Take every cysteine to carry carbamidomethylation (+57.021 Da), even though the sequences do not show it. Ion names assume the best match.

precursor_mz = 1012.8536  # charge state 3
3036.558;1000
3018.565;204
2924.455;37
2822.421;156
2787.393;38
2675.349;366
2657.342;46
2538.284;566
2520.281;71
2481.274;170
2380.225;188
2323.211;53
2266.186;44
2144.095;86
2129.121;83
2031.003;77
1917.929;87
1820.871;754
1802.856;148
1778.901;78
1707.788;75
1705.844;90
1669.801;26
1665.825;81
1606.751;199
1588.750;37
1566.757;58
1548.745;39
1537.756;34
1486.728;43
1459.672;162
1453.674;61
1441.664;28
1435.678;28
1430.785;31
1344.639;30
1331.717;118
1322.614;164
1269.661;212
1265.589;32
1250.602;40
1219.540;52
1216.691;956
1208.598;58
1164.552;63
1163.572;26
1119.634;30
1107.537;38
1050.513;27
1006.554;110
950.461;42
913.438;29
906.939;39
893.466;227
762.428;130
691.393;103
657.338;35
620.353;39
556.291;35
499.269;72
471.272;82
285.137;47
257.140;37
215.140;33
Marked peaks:
620.353: y5
691.393: y6 +A
762.428: y7 +A
893.466: y8 +M
1006.554: y9 +L
1119.634: y10 +I
1216.691: y11 +P
1331.717: y12 +D
1430.785: y13 +V
2129.121: y20
2266.186: y21 +H
2323.211: y22 +G
2380.225: y23 +G
2481.274: y24 +T
2538.284: y25 +G
1269.661: y25^2
2675.349: y26 +H
2822.421: y27 +F
215.140: b2 +IT
499.269: b4 +FH
556.291: b5 +G
657.338: b6 +T
1208.598: b12
1705.844: b17
1820.871: b18 +D
1917.929: b19 +P
2031.003: b20 +I
2144.095: b21 +L
2520.281: y25-H2O
2657.342: y26-H2O
1802.856: b18-H2O
950.461: b19-H2O^2
471.272: a4
3036.558: p
257.140: FH-CO internal
285.137: FH internal
Proposed sequence: ITFHGTGGHGSRPETAVDPILMAAAFVQR
Match confidence: confident, 99%
Error: -0.3 ppm | Explained intensity: 78% | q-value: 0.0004 | Protein: Hydrolase YxeP (yxeP3, A0ABY3Z4G2) | Taxon: Streptomyces rimosus | Observed mass: 3035.539 Da | Stretches of unproven order: I1-T2, G10-R12, P13-A16, A25-R29

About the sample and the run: The sample under study is from Streptomyces rimosus subsp. rimosus. Experimental condition: material: cells. Digestion was done with trypsin. Which instrument? Q Exactive HF. Charge deconvolution was applied to those fragments whose charge was readable.